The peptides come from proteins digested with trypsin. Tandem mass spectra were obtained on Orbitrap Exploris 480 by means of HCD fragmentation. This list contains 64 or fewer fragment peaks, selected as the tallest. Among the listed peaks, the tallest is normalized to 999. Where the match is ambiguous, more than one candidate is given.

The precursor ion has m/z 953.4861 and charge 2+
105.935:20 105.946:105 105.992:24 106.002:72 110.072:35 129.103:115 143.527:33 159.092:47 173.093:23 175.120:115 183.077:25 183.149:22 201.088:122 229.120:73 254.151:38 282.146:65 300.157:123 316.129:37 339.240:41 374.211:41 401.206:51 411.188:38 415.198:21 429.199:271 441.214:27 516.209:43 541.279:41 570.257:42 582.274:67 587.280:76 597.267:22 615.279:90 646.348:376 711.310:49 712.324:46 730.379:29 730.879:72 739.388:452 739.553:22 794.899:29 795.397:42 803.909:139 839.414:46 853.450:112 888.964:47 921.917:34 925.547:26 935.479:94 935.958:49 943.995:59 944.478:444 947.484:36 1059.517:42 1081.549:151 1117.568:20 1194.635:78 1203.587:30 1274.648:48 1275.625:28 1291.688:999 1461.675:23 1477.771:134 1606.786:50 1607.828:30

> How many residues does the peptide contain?
Length: 15 residues.

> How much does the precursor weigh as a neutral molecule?
1904.958 Da, i.e. (m/z − 1.00728) × 2.

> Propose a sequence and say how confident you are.
- EAVEWPIKNKEMFER, probability 99%

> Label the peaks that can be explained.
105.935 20 none
105.946 105 none
105.992 24 none
106.002 72 none
110.072 35 none
129.103 115 none
143.527 33 none
159.092 47 imm(W)
173.093 23 a2+
175.120 115 y1+
183.077 25 b2-H2O+
183.149 22 none
201.088 122 b2+
229.120 73 internal VE
254.151 38 none
282.146 65 b3-H2O+
300.157 123 b3+
316.129 37 internal EW
339.240 41 internal PIK
374.211 41 none
401.206 51 a4+
411.188 38 b4-H2O+
415.198 21 internal VEW
429.199 271 b4+
441.214 27 none
516.209 43 none
541.279 41 y8++
570.257 42 none
582.274 67 y4+
587.280 76 none
597.267 22 b5-H2O+
615.279 90 b5+
646.348 376 y10++
711.310 49 y5+
712.324 46 none
730.379 29 y11-H2O++
730.879 72 y11-NH3++
739.388 452 y11++
739.553 22 none
794.899 29 y12-H2O++
795.397 42 y12-NH3++
803.909 139 y12++
839.414 46 y6+
853.450 112 y13++
888.964 47 y14++
921.917 34 none
925.547 26 none
935.479 94 none
935.958 49 none
943.995 59 none
944.478 444 precursor-H2O++
947.484 36 none
1059.517 42 none
1081.549 151 y8+
1117.568 20 none
1194.635 78 y9+
1203.587 30 none
1274.648 48 none
1275.625 28 none
1291.688 999 y10+
1461.675 23 none
1477.771 134 y11+
1606.786 50 none
1607.828 30 none

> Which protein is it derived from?
CDC48 cell division cycle protein family member (MMP0176, Q6M0U2, Methanococcus maripaludis), residues 521 to 535.

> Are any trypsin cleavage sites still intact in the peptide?
Missed cleavage count: 2; located after K8 and K10.

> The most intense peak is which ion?
It is y10+ at m/z 1291.688: the last 10 residues (PIKNKEMFER), charge 1+.